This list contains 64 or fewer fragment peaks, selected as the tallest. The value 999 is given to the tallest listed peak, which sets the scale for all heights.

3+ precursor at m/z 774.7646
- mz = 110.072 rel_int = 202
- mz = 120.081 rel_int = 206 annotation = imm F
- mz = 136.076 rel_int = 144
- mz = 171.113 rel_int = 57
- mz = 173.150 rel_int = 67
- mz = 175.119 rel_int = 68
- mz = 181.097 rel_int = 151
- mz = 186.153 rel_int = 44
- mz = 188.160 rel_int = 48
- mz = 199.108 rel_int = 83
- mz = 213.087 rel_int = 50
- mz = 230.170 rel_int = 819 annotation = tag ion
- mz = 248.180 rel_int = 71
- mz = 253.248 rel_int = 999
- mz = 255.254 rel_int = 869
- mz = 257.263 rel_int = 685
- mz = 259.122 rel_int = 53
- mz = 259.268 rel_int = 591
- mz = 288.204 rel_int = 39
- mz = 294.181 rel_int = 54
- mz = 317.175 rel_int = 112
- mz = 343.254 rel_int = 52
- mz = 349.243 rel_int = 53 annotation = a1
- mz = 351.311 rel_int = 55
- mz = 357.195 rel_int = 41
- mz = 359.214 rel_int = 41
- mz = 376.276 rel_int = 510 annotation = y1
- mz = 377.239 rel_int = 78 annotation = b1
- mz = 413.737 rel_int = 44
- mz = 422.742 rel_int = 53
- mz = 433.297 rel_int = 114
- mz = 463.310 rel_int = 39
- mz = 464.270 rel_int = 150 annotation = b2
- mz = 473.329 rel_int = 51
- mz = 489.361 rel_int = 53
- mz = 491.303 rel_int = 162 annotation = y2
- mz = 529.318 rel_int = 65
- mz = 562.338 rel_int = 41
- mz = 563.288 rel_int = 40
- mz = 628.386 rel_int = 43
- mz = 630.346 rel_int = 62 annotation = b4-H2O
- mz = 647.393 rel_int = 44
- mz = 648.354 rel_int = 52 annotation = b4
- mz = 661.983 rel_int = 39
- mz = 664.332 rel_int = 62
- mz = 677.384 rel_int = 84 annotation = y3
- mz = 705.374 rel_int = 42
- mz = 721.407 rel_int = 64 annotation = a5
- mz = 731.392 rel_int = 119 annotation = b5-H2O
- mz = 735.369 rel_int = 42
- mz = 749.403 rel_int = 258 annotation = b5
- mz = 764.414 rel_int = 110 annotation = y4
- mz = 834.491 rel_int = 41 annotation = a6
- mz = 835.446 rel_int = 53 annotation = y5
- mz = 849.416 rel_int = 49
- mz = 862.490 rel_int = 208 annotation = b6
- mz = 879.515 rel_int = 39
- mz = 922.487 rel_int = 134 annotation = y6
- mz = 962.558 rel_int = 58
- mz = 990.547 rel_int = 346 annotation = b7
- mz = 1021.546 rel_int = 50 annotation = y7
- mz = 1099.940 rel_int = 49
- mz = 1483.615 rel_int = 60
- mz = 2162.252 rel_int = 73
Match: [+229.1629]-FSPSTLQPTIVSASWDK[+229.1629]
Confidence in the match: 99%
Monoisotopic mass: 2321.2673 Da
Matched intensity: 39%
Cleavages seen: 13 of 16
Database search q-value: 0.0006
Protein: Guanine nucleotide-binding protein subunit beta (KIW84_070133, A0A9D4VEV3)
Organism: Pisum sativum
Observed mass: 2321.272 Da

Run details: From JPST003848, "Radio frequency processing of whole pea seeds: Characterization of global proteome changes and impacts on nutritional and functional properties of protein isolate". Species of origin: Lathyrus oleraceus subsp. oleraceus. The sample: material: seed protein isolate. Protein cleavage by trypsin. The instrument in this experiment was Q Exactive.